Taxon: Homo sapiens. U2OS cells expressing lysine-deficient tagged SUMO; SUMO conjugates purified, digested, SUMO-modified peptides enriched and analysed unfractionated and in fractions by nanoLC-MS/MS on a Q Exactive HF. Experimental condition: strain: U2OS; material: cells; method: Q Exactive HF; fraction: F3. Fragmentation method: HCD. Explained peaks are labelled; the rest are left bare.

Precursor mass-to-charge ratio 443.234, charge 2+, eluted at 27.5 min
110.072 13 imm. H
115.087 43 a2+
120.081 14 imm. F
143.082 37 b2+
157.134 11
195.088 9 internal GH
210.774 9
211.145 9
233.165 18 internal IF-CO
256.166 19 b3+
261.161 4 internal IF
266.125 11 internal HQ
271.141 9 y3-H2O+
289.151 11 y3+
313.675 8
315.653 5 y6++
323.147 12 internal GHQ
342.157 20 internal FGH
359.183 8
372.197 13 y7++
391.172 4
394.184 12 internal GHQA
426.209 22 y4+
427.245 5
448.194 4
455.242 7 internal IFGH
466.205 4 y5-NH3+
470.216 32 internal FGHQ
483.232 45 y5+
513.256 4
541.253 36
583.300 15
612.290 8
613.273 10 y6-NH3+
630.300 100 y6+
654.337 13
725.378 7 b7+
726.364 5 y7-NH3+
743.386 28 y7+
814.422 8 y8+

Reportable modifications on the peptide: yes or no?
No, there is none to report.

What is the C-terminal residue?
That is alanine (A).

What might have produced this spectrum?
AAIFGHQAA
Confidence: 99%

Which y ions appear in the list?
y3, y4, y5, y6, y7 and y8.

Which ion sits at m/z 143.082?
mz=143.082; ion=b2+; description=the first 2 residues (AA), charge 1+

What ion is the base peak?
The ion y6+ gives the peak at m/z 630.300; it corresponds to the last 6 residues (FGHQAA), charge 1+.